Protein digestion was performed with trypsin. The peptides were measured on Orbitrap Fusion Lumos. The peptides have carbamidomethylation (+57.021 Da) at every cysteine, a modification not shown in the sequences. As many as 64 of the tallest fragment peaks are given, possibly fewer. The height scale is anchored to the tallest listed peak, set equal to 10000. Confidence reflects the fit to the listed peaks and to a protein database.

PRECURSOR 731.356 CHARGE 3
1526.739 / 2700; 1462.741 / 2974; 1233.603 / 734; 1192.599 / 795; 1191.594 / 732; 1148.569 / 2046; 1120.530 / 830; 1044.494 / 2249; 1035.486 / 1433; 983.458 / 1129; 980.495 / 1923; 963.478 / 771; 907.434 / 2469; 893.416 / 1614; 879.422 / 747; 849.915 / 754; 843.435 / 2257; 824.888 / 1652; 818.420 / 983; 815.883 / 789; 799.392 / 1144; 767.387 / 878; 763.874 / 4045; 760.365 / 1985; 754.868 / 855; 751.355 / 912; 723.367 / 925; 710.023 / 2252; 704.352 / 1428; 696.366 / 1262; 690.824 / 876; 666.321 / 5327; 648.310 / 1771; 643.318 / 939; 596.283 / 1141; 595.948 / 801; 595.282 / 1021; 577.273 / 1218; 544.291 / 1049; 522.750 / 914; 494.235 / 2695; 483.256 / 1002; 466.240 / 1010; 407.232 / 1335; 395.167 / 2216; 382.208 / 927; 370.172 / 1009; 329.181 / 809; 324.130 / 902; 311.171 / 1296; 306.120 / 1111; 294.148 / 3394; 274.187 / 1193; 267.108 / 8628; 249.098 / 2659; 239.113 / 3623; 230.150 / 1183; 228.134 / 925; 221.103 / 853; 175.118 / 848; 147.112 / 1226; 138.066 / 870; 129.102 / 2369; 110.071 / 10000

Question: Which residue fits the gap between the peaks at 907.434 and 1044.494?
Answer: Difference 137.060, in line with histidine (H) (residue mass 137.059).

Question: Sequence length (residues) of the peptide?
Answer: 20 residues in total.

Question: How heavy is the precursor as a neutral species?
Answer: 2191.046 Da, which is the difference m/z − 1.00728 multiplied by 3.

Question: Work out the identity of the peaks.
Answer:
- 147.112: y1
- 294.148: y2
- 407.232: y3
- 544.291: y4
- 760.365: y6
- 907.434: y7
- 1044.494: y8
- 522.750: y8++
- 1526.739: y13
- 763.874: y13++
- 799.392: y14++
- 849.915: y15++
- 963.478: y18++
- 267.108: b2
- 324.130: b3
- 395.167: b4
- 494.235: b5
- 595.282: b6
- 666.321: b7
- 1035.486: b11
- 1148.569: b12
- 643.318: b13++
- 824.888: b16++
- 893.416: b17++
- 129.102: y1-H2O
- 230.150: y2-CH4SO
- 696.366: y6-CH4SO
- 843.435: y7-CH4SO
- 980.495: y8-CH4SO
- 1462.741: y13-CH4SO
- 754.868: y13-H2O++
- 249.098: b2-H2O
- 306.120: b3-H2O
- 577.273: b6-H2O
- 648.310: b7-H2O
- 751.355: b15-H2O++
- 815.883: b16-H2O++
- 239.113: a2
- 466.240: a5
- 710.023: parent-CH4SO+++
- 228.134: int(NL)
- 311.171: int(TNL-H2O)
- 329.181: int(TNL)
- 370.172: int(PGTN)
- 483.256: int(PGTNL)
- 110.071: Imm-H

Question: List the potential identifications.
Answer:
1. HEGAVTAPGTNLHFSEHLM[Oxidation]K	99%

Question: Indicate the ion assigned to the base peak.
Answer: The peak at m/z 110.071 is the ion Imm-H, which here means the immonium ion of histidine.

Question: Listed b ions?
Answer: b2, b3, b4, b5, b6, b7, b11, b12, b13, b16 and b17.